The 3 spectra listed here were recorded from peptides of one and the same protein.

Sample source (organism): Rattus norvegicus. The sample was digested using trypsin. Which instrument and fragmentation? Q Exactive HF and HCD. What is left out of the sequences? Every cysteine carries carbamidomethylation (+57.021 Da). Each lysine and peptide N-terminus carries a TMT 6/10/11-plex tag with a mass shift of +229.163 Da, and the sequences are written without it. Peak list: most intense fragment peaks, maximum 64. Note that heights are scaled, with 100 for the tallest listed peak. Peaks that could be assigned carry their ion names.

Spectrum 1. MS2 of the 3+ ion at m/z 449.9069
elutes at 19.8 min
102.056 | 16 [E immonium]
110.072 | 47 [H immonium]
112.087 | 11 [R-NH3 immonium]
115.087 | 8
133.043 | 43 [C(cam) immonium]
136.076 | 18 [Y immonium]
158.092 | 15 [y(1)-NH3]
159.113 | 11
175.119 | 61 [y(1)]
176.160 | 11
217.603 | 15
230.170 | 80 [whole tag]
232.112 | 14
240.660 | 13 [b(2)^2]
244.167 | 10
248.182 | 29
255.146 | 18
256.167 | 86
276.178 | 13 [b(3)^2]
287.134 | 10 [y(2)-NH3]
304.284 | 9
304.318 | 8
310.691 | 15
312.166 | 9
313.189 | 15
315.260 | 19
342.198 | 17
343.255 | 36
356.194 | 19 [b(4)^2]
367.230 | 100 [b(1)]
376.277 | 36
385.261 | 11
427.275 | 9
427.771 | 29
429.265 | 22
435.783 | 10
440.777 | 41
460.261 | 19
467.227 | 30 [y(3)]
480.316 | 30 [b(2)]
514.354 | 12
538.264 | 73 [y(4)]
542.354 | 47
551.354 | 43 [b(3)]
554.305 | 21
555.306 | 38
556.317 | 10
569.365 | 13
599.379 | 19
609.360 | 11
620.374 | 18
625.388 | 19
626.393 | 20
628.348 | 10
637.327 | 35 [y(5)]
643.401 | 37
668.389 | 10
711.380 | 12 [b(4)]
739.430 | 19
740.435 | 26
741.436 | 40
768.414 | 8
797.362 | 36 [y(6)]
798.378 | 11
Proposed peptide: HLACVAYER (confident)

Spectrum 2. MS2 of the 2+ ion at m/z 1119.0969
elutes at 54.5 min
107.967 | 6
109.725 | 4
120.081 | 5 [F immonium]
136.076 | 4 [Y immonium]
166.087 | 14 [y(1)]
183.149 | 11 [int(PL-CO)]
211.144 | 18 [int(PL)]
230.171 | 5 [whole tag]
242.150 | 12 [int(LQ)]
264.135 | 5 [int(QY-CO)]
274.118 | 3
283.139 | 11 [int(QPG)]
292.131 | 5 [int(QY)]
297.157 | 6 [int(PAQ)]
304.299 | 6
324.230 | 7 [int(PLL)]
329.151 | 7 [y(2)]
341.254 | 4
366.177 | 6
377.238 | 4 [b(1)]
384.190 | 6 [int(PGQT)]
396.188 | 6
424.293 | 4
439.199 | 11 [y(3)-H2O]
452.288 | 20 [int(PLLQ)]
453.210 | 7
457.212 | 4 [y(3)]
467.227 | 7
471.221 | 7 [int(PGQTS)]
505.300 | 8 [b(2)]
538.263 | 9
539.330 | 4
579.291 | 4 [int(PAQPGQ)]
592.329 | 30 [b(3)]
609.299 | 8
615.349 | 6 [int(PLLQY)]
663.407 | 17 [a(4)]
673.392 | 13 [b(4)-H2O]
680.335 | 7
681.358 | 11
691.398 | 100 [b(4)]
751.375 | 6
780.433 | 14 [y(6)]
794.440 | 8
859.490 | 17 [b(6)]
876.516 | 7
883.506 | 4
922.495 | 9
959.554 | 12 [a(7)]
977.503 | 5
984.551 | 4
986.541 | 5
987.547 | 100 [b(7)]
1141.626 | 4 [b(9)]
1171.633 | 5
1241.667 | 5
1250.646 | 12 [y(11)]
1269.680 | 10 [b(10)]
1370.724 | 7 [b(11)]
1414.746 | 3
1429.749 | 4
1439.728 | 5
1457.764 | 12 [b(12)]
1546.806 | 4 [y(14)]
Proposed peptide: FQSVPAQPGQTSPLLQYF (confident)

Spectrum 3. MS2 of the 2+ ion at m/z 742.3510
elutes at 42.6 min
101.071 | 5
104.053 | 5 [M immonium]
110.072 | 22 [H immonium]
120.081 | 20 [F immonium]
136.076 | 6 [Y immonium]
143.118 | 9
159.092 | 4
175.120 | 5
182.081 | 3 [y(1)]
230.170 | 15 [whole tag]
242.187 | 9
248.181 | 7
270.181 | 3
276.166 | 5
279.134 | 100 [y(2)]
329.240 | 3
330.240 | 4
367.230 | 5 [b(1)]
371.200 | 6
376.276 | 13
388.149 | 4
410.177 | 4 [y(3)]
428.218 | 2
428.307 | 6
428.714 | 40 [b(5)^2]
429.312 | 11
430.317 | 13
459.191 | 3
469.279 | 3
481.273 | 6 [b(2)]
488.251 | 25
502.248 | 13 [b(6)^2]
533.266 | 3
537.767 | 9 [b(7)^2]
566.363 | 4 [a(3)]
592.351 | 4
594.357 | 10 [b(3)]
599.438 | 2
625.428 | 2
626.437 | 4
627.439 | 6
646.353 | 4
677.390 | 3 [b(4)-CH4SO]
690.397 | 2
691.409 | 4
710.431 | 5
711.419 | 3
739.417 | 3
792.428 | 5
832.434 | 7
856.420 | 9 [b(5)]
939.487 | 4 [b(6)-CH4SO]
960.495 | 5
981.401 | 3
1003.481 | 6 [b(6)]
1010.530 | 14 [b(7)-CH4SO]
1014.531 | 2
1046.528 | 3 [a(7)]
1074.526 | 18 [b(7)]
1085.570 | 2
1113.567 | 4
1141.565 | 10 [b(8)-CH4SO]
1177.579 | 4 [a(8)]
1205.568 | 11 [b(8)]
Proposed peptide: HNIM(+15.99)DFAMPY (confident)

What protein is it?
Clathrin heavy chain 1 (Cltc, P11442).